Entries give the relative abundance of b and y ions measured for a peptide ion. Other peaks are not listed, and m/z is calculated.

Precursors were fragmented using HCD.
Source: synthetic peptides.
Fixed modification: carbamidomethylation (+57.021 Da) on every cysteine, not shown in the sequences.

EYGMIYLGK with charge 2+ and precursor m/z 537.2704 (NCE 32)
147.113 472 y1
204.134 999 y2
293.113 603 b2
297.186 166 y5^2
317.218 731 y3
350.135 57 b3
362.707 11 y6^2
472.749 43 y8^2
480.282 894 y4
481.175 13 b4
593.366 768 y5
724.406 131 y6
781.428 812 y7
870.407 73 b7

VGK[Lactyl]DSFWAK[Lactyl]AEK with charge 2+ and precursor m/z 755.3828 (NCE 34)
147.113 999 y1
157.097 109 b2
276.155 912 y2
347.193 549 y3
357.213 645 b3
472.240 636 b4
547.309 518 y4
618.346 620 y5
677.338 92 y10^2
682.330 106 b11^2
706.341 744 b6
804.425 704 y6
951.493 425 y7
1038.526 598 y8
1153.552 995 y9
1234.610 142 b10
1353.668 338 y10
1410.690 257 y11

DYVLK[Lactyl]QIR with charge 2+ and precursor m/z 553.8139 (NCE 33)
175.119 182 y1
279.098 517 b2
288.203 70 y2
308.692 15 y4^2
365.235 65 y5^2
378.166 126 b3
414.769 24 y6^2
416.262 190 y3
491.250 10 b4
616.378 572 y4
691.366 9 b5
729.462 999 y5
828.530 611 y6
932.509 7 b7

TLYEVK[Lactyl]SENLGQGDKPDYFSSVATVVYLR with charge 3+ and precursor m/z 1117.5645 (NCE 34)
175.119 465 y1
215.139 573 b2
288.203 164 y2
378.202 267 b3
451.266 659 y3
507.245 205 b4
550.335 215 y4
649.403 113 y5
750.451 193 y6
821.488 455 y7
872.967 89 y15^2
920.556 162 y8
1007.588 287 y9
1051.531 113 y19^2
1094.620 496 y10
1108.073 84 y20^2
1165.095 76 y21^2
1229.616 104 y22^2
1241.689 352 y11
1273.132 231 y23^2
1373.190 212 y24^2
1404.752 350 y12
1616.832 999 y14
1744.927 150 y15
1916.975 84 y17

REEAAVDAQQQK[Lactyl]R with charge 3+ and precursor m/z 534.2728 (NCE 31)
175.119 999 y1
279.138 28 b5^2
316.180 61 y4^2
375.235 333 y2
386.185 163 b7^2
415.194 80 b3
421.704 54 b8^2
486.231 388 b4
503.294 489 y3
557.268 708 b5
613.792 12 b11^2
631.352 522 y4
656.336 307 b6
658.334 118 y11^2
759.411 106 y5
771.363 670 b7
830.448 34 y6
842.400 170 b8
945.475 140 y7
970.459 105 b9
1098.517 22 b10

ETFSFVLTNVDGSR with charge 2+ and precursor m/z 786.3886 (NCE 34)
175.119 895 y1
231.098 294 b2
262.151 163 y2
319.172 699 y3
434.199 131 y4
533.268 96 y5
647.311 242 y6
748.358 843 y7
861.442 999 y8
960.511 746 y9
1107.579 278 y10
1194.611 400 y11

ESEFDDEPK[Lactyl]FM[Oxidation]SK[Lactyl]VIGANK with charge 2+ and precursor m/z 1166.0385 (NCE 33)
147.113 124 y1
217.082 171 b2
261.156 405 y2
332.193 113 y3
346.124 204 b3
389.214 999 y4
502.298 677 y5
601.367 335 y6
723.247 64 b6
740.397 108 y12^2
801.483 115 y7
862.432 93 y14^2
888.515 189 y8
1035.550 128 y9
1182.619 151 y10
1479.788 228 y12

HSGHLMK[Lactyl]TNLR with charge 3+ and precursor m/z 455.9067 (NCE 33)
175.119 482 y1
210.093 196 b4^2
225.098 157 b2
266.635 246 b5^2
282.120 314 b3
288.203 67 y2
402.246 100 y3
419.179 999 b4
432.213 70 b7^2
503.294 736 y4
532.263 209 b5
542.800 62 y8^2
614.827 75 y10^2
663.303 155 b6
703.410 794 y5
834.450 925 y6
947.534 276 y7

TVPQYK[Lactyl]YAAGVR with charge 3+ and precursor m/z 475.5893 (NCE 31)
175.119 999 y1
201.123 726 b2
237.145 60 y5^2
274.187 149 y2
298.176 81 b3
331.209 268 y3
395.211 122 b6^2
402.246 718 y4
418.735 45 y7^2
426.235 76 b4
473.283 728 y5
564.296 50 y9^2
589.298 196 b5
612.822 406 y10^2
789.414 51 b6
836.462 83 y7
999.526 281 y8
1023.515 73 b8

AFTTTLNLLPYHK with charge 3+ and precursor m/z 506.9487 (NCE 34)
147.113 201 y1
219.113 237 b2
284.172 826 y2
447.235 111 y3
544.288 999 y4
635.340 35 b6
657.372 186 y5
770.456 88 y6
884.499 233 y7
997.583 93 y8
1098.631 97 y9

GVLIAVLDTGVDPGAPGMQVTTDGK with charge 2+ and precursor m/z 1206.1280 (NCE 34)
147.113 132 y1
270.181 431 b3
383.265 146 b4
454.302 280 b5
521.257 253 y5
553.371 153 b6
620.325 152 y6
748.384 173 y7
1033.498 999 y10
1258.610 740 y13

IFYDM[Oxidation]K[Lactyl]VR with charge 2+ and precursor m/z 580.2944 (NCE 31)
175.119 317 y1
261.160 475 b2
274.187 108 y2
424.223 9 b3
450.218 133 y6^2
474.303 90 y3
523.752 91 y7^2
539.250 23 b4
621.339 121 y4
736.366 536 y5
899.429 999 y6
985.470 8 b7
1046.498 351 y7